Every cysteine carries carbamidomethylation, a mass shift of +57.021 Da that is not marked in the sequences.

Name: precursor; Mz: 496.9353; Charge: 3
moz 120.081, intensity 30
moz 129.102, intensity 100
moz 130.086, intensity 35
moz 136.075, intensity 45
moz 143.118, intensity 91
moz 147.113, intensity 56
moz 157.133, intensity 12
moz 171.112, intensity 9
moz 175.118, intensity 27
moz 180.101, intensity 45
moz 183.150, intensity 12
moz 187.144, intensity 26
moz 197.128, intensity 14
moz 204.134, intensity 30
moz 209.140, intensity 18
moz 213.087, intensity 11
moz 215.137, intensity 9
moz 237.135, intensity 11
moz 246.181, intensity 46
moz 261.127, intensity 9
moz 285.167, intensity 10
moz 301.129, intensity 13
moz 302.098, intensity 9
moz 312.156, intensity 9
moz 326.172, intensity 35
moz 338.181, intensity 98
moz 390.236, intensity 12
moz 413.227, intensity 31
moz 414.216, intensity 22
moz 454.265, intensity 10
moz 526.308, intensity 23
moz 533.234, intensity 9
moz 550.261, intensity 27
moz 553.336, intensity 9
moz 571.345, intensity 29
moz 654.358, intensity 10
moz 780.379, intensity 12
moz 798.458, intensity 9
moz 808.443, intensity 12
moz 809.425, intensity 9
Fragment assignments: {"175.118": "y(1)", "338.181": "y(2)", "550.261": "y(4)", "285.167": "b(2)", "413.227": "b(3)", "526.308": "b(4)", "533.234": "y(4)-NH3", "808.443": "b(7)-H2O", "809.425": "b(7)-NH3", "326.172": "int IPD", "136.075": "imm. Y"}
Candidates, best first:
1) RQQLQATIPDYR: 99%
Mods: none
Molecular formula: C64H105N21O20
Theoretical neutral mass: 1487.7845 Da
Mass error: -0.3 ppm
Explained intensity: 32%
Bonds covered: 6 of 11
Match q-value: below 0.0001
Protein match: Conjugal transfer protein (pilX5, B1VJ48)
Location: 230-241
Protein's organism: Proteus mirabilis
Observed mass: 1487.784 Da

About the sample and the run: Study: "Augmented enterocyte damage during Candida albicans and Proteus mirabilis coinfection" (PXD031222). The study covers Candida albicans and Proteus mirabilis HI4320. Recorded for this sample: strain: HI4320; medium: KBM cell culture medium; treatment: none (unconditioned medium); time: 5 h. Proteolysis was carried out with trypsin. Mass spectrometer: Q Exactive HF.